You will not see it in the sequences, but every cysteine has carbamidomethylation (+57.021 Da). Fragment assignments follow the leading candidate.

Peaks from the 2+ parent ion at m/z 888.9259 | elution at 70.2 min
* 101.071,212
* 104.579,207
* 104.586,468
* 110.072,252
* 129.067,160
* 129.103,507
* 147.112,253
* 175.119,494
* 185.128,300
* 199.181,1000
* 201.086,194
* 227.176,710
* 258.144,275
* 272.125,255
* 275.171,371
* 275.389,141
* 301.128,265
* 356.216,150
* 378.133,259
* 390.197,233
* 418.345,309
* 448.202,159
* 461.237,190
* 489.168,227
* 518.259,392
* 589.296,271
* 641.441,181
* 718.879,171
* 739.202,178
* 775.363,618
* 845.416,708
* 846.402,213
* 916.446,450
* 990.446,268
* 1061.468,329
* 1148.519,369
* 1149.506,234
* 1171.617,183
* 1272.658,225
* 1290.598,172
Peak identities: 101.07 [imm. Q] | 129.10 [y1-H2O] | 147.11 [y1] | 199.18 [a2] | 227.18 [b2] | 258.14 [y2-NH3] | 275.17 [y2] | 356.22 [b3] | 378.13 [internal ETM(+15.99)] | 390.20 [y3] | 461.24 [y4] | 518.26 [y5] | 589.30 [y6] | 845.42 [y9] | 916.45 [y10]
Proposed peptide: LIETM(+15.99)EQAGAQAGADQK
Conf.: secure, 99%
PTMs: oxidation on M5
Chemical formula: C72H121N21O29S
Calculated mass: 1775.8360 Da
Backbone bonds with an ion: 10 of 16
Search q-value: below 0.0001
Taxon: Bordetella bronchiseptica
Precursor neutral mass: 1775.837 Da
Order not fixed by the main ion series: T4-Q7, G9-Q11

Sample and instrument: Sample organism: Bordetella bronchiseptica. Sample conditions: material: cells; medium: Stainer-Scholte medium. The protein sample was treated with trypsin for digestion. Instrument: Q Exactive.